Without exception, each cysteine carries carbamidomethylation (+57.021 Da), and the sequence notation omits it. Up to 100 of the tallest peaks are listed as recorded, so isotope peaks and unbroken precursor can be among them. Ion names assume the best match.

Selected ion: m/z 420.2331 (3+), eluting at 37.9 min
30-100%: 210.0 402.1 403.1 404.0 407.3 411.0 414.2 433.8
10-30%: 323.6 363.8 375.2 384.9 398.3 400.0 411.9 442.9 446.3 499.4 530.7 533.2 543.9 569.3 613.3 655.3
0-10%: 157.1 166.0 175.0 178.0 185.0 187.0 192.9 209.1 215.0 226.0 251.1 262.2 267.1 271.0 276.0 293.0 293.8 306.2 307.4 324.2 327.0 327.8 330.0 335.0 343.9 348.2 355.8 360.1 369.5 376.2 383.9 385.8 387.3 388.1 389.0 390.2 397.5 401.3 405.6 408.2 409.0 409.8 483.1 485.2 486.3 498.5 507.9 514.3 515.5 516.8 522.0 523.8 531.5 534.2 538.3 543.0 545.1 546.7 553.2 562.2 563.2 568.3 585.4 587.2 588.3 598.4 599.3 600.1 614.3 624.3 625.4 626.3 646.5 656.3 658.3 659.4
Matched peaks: 414.2 prec-H2O³⁺ | 402.1 y8²⁺ | 407.3 b9²⁺ | 433.8 b10-H2O²⁺ | 375.2 y3 | 613.3 b7 | 363.8 b8²⁺ | 323.6 y6²⁺ | 533.2 y5 | 442.9 b10²⁺ | 400.0 b4 | 499.4 b11²⁺ | 446.3 y4 | 398.3 b9-H2O²⁺ | 614.3 b7+i | 376.2 y3+i | 175.0 y1 | 534.2 y5+i
First choice: RGDAGGVLSAISR
Est. probability: 0.99
Modifications: none
Chemical formula: C51H91N19O18
Calculated mass: 1257.6789 Da
Matched intensity: 33%
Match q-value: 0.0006
Measured neutral mass: 1257.677 Da

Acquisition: Protease for the digest: trypsin. Tandem mass spectra were obtained by CID. Fragment masses are of low resolution, good to about 0.5 m/z.